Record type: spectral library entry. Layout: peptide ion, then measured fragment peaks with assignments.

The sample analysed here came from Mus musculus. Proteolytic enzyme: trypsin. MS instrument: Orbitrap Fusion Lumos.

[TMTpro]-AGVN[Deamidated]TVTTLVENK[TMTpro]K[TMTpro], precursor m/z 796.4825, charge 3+
451.32 | 100 <y1>
230.17 | 78
305.21 | 65 <intact tag>
647.37 | 56 <b4>
532.34 | 46 <b3>
376.25 | 44 <b1>
433.27 | 43 <b2>
110.07 | 36
323.22 | 35
388.29 | 28
748.42 | 27 <b5>
175.12 | 26
831.50 | 25
232.18 | 24
136.08 | 24
504.35 | 23 <a3>
348.26 | 23 <a1>
847.48 | 19 <b6>
120.08 | 19
1225.78 | 17 <y5>
755.39 | 15
1126.71 | 13 <y4>
321.21 | 12
434.26 | 12
173.13 | 11 <internal TV-CO>
185.09 | 11
1116.16 | 11
538.35 | 10
173.15 | 10
201.12 | 9 <internal TV>
226.12 | 9
508.34 | 8
730.41 | 8 <b5-H2O>
304.23 | 8
171.08 | 8
1584.95 | 8
456.76 | 8
227.10 | 8
239.11 | 8
548.37 | 8
Match probability: 0.99

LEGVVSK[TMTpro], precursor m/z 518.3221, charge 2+
538.35 | 100 <y2>
637.42 | 73 <y3>
300.15 | 63 <b3>
243.13 | 61 <b2>
215.14 | 46 <a2>
451.32 | 46 <y1>
880.49 | 21
371.23 | 18 <a4>
230.17 | 18
110.07 | 18
793.51 | 16 <y5>
305.21 | 15 <intact tag>
288.20 | 15
175.12 | 13
286.14 | 12 <internal EGV>
876.48 | 11
879.49 | 11
187.07 | 10 <internal EG>
878.48 | 8
240.13 | 7
388.29 | 7
268.13 | 6 <internal EGV-H2O>
875.48 | 6
748.41 | 6
157.10 | 5 <internal GV>
752.43 | 5
681.40 | 5
419.26 | 5
533.32 | 5
399.22 | 5 <b4>
258.14 | 5
434.26 | 4
271.17 | 4
136.08 | 4
282.14 | 4 <b3-H2O>
619.37 | 3
169.06 | 3 <internal EG-H2O>
354.20 | 3
299.06 | 3
736.49 | 3 <y4>
Match probability: 0.98